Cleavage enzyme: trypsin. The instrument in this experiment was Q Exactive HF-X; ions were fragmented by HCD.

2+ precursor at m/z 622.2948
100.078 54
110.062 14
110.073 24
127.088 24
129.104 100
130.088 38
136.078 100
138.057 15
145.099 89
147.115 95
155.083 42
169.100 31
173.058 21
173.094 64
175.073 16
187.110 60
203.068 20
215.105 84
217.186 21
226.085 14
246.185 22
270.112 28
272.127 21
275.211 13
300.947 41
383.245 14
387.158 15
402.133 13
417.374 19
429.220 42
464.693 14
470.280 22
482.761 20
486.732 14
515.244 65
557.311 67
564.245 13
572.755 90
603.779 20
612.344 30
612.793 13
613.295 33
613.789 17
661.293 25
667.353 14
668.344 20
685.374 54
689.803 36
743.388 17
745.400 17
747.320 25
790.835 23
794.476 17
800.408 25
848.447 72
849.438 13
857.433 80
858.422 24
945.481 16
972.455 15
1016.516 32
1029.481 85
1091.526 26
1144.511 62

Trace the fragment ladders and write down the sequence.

The 2+ precursor at m/z 622.2948 corresponds to a neutral mass of 1242.575 Da.

y ladder, starting at 19.018 for water plus a proton, read from the C-terminus:
y1 147.115: +128.097 = K
y2 275.211: +128.096 = K
y? 612.344: +337.133 = an unread stretch
y? 743.388: +131.044 = M
y? 800.408: +57.020 = G
y? 857.433: +57.025 = G
y? 972.455: +115.022 = D
y? 1029.481: +57.026 = G
y? 1144.511: +115.030 = D
Between the last y ion and the whole peptide (MH+): 99.07 = V

The b series goes from the N-terminus, and its starting value is a proton (1.007):
b2 215.105: +214.098 = possibly D + V
b3 272.127: +57.022 = G
b4 387.158: +115.031 = D

Partial sequence: VDGDGGM[337.133 Da]KK.

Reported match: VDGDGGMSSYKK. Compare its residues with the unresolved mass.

337.133: SSY, 337.127 by calculation
Total: 1242.555 Da calculated, 1242.575 Da from the precursor.

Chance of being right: 99%
Identified fragments:
y1-H2O: 129.104
y1-NH3: 130.088
imm. Y: 136.078
y1: 147.115
internal DG: 173.058
internal SS: 175.073
a2: 187.110
b2: 215.105
b3: 272.127
y2: 275.211
b4: 387.158
y8²⁺: 429.220
y9²⁺: 486.732
y10²⁺: 515.244
y11-NH3²⁺: 564.245
y11²⁺: 572.755
y5: 612.344
prec-H2O²⁺: 613.295
prec-NH3²⁺: 613.789
y6: 743.388
y7: 800.408
y8: 857.433
y9: 972.455
y10: 1029.481
y11: 1144.511